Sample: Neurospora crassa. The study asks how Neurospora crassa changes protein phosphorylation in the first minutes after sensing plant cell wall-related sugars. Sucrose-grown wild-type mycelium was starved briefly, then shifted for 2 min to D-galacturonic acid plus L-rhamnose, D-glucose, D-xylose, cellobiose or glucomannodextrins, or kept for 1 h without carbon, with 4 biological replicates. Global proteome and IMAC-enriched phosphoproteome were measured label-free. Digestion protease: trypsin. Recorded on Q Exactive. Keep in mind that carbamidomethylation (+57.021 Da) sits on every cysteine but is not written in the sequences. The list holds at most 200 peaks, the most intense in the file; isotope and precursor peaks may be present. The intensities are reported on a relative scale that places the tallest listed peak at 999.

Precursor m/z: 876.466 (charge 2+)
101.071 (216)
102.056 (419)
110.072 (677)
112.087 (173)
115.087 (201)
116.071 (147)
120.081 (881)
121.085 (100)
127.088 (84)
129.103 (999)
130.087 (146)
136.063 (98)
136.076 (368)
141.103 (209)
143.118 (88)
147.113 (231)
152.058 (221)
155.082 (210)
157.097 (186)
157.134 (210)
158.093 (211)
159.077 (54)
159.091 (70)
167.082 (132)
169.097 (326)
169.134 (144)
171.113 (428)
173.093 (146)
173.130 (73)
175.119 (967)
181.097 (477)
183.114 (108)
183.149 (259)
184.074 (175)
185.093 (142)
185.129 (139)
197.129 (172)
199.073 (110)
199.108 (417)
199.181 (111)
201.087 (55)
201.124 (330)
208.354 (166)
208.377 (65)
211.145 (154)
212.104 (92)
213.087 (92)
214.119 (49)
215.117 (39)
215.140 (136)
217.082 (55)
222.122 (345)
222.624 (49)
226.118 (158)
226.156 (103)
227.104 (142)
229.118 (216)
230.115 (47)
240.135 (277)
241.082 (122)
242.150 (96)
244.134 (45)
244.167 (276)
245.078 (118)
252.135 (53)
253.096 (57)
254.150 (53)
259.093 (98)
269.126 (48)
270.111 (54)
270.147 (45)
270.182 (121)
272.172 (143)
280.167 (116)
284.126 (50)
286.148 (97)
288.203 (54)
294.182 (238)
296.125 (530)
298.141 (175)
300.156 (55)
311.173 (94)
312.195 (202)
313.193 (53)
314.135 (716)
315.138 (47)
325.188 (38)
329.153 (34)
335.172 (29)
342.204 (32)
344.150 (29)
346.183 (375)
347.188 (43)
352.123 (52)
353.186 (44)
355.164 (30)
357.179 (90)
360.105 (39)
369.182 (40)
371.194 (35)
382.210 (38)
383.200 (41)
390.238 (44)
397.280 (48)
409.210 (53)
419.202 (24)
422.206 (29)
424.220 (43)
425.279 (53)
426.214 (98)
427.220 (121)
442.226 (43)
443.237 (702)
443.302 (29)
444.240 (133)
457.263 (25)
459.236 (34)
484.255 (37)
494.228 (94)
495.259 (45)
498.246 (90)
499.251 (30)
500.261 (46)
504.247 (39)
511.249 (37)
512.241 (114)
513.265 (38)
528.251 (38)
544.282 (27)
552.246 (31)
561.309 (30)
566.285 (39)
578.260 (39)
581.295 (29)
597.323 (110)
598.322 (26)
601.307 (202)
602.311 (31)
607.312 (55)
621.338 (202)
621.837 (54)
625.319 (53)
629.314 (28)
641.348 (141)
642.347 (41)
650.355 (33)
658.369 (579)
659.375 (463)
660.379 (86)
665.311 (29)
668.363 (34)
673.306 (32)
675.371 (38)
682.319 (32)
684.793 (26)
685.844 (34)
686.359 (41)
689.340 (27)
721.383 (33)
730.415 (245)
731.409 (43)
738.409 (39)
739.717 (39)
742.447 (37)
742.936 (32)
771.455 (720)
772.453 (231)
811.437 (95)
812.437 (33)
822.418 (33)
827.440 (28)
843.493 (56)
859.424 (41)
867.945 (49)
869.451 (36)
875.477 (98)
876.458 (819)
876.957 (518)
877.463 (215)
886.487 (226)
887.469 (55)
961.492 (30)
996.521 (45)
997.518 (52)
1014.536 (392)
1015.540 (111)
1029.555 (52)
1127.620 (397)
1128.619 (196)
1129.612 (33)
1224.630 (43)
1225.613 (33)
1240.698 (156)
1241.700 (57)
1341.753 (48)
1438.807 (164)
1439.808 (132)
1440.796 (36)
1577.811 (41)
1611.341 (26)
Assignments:
mz,ion
175.119,y1 +R
288.203,y2 +L
561.309,y4 +SW
658.369,y5 +P
771.455,y6 +I
886.487,y7 +D
1014.536,y8 +Q
1127.620,y9 +L
1240.698,y10 +L
1341.753,y11 +T
1438.807,y12 +P
199.108,b2 +PT
314.135,b3 +D
512.241,b5 +PT
625.319,b6 +L
738.409,b7 +L
1577.811,b14
158.093,y1-NH3
544.282,y4-NH3
641.348,y5-NH3
869.451,y7-NH3
996.521,y8-H2O
997.518,y8-NH3
181.097,b2-H2O
296.125,b3-H2O
494.228,b5-H2O
607.312,b6-H2O
171.113,a2
597.323,a6
357.179,LQD internal
425.279,PTLL internal
427.220,DPTL internal
484.255,IPSW internal
668.363,PTLLQD internal
101.071,immonium Q
112.087,immonium R-NH3
159.091,immonium W
315.138,b3 iso1
598.322,a6 iso1
642.347,y5-NH3 iso1
659.375,y5 iso1
660.379,y5 iso2
772.453,y6 iso1
1015.540,y8 iso1
1128.619,y9 iso1
1241.700,y10 iso1
1439.808,y12 iso1
Rank 1: PTDPTLLQDIPSWLR, probability 99%
PTMs: none; Chemical formula: C80H126N20O24; Monoisotopic mass: 1750.9254 Da; Bond coverage: 12 of 14; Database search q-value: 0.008; Protein: RNA-binding protein VTS1 (vts1, Q7RZQ3); Protein's organism: Neurospora crassa; Neutral mass: 1750.917 Da; Peptide ends: one end was not made by the enzyme